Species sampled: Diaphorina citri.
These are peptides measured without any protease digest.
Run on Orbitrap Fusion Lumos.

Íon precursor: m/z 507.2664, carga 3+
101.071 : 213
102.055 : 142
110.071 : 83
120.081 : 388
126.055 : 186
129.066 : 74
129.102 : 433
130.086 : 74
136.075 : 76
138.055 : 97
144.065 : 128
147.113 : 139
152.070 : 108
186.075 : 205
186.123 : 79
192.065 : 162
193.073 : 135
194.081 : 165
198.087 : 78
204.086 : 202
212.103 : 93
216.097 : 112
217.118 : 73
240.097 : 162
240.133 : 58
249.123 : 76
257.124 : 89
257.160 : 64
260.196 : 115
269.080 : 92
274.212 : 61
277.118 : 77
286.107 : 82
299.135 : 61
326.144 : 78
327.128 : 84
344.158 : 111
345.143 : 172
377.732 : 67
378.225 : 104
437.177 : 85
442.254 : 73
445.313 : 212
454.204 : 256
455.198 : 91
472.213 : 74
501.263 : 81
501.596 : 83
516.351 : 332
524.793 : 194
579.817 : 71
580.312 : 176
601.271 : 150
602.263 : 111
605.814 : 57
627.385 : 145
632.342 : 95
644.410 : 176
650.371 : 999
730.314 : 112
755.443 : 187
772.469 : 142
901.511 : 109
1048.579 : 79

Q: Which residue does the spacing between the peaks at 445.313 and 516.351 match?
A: With a residue mass of 71.037, alanine (A) matches the gap of 71.038.

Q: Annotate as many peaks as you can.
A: a1 at 101.071, Imm-E at 102.055, Imm-F at 120.081, int(GA) at 129.066, y1-H2O at 129.102, y1-NH3 at 130.086, y1 at 147.113, int(GK) at 186.123, int(SQ-H2O) at 198.087, int(SQ) at 216.097, b3-NH3 at 240.097, int(FE-CO) at 249.123, b3 at 257.124, int(AGK) at 257.160, y2 at 260.196, int(FE) at 277.118, b4-H2O at 326.144, b4-NH3 at 327.128, b4 at 344.158, y7-NH3++ at 378.225, y8-H2O++ at 442.254, y4 at 445.313, b5-H2O at 454.204, b5 at 472.213, precursor-H2O+++ at 501.263, precursor-NH3+++ at 501.596, y5 at 516.351, y9++ at 524.793, y10-H2O++ at 579.817, y10-NH3++ at 580.312, b6-H2O at 601.271, b6-NH3 at 602.263, y6-NH3 at 627.385, y11++ at 632.342, y6 at 644.410, b7-H2O at 730.314, y7-NH3 at 755.443, y7 at 772.469, y8 at 901.511, y9 at 1048.579

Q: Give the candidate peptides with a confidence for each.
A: QGASQFEQQAGKLK
Est. probability: 0.99
Competing matches: nothing close

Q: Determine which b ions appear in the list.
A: b3, b4 and b5.

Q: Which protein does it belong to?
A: Vesicle-associated membrane protein 2 (LOC103508917, A0A3Q0IXP7), residues 73 to 86.

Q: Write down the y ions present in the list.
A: y1, y2, y4, y5, y6, y7, y8, y9 and y11.